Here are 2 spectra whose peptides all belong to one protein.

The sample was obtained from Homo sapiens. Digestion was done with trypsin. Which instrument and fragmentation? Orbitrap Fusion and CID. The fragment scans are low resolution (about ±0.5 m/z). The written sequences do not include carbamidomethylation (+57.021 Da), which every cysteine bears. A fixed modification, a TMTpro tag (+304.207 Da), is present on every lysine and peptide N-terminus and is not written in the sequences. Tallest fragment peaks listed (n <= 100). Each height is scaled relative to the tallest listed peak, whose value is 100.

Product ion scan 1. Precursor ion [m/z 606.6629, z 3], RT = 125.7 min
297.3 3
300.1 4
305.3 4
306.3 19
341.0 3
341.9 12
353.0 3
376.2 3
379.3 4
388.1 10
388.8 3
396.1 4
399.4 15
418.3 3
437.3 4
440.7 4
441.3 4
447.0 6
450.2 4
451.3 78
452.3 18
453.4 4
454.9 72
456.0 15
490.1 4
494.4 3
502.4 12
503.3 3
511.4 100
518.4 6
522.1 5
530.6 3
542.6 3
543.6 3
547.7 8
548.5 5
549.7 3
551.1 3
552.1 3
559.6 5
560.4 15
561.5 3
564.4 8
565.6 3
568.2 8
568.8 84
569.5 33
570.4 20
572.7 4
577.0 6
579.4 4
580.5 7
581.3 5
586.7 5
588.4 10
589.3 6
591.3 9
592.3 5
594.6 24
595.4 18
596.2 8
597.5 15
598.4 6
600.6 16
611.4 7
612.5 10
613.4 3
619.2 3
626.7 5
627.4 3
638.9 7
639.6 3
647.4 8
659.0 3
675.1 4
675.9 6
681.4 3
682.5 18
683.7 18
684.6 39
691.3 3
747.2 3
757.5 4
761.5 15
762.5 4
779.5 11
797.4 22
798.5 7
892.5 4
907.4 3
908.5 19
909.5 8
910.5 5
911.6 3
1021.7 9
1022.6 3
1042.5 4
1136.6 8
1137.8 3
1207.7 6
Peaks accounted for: 451.3 -> y1 +K, 611.4 -> y2 +C, 306.3 -> y2²⁺, 682.5 -> y3 +A, 341.9 -> y3²⁺, 797.4 -> y4 +D, 399.4 -> y4²⁺, 518.4 -> b2 +NV, 647.4 -> b3 +E, 761.5 -> b4 +N, 908.5 -> b5 +F, 454.9 -> b5²⁺, 1021.7 -> b6 +L, 511.4 -> b6²⁺, 1136.6 -> b7 +D, 568.8 -> b7²⁺, 1207.7 -> b8 +A, 684.6 -> b9²⁺ +C, 779.5 -> y4-H2O, 502.4 -> b6-H2O²⁺, 452.3 -> y1+i, 762.5 -> b4+i, 798.5 -> y4+i, 909.5 -> b5+i, 1022.6 -> b6+i, 1137.8 -> b7+i
Candidate: NVENFLDACK
Confidence: 0.99

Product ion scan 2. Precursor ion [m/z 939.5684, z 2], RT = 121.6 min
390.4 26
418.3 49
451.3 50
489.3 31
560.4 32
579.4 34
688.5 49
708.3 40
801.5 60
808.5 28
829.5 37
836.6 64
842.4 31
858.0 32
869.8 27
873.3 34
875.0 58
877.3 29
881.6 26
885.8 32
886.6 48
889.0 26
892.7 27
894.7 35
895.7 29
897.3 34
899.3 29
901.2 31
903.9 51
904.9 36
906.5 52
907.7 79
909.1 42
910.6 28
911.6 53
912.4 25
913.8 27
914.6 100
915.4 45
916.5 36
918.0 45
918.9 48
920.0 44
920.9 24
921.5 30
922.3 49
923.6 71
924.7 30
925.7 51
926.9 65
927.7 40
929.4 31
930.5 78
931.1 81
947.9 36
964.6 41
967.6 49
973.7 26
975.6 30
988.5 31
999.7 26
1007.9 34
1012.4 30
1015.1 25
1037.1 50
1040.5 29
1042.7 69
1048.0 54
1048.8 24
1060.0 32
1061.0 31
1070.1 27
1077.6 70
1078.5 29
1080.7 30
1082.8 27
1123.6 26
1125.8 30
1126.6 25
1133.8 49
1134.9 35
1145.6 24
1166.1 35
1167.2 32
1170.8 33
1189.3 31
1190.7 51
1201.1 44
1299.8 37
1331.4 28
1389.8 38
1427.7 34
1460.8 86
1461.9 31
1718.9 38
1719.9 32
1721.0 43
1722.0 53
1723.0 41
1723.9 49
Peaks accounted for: 451.3 -> y1 +K, 579.4 -> y2 +Q, 708.3 -> y3 +E, 836.6 -> y4 +Q, 964.6 -> y5 +Q, 1077.6 -> y6 +L, 1190.7 -> y7 +L, 1389.8 -> y9 +AQ, 1460.8 -> y10 +A, 418.3 -> b1 +I, 489.3 -> b2 +A, 560.4 -> b3 +A, 688.5 -> b4 +Q, 801.5 -> b5 +L, 914.6 -> b6 +L, 1042.7 -> b7 +Q, 1170.8 -> b8 +Q, 1299.8 -> b9 +E, 1427.7 -> b10 +Q, 390.4 -> a1, 930.5 -> precursor-H2O²⁺, 915.4 -> b6+i, 1078.5 -> y6+i, 1461.9 -> y10+i
Candidate: IAAQLLQQEQK
Confidence: 0.99

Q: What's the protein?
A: Leucine-rich repeat and calponin homology domain-containing protein 2 (LRCH2, Q5VUJ6).

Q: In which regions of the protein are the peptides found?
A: IAAQLLQQEQK (476-486), NVENFLDACK (711-720).

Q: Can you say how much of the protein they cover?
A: 21 of 765 residues, which is 3%.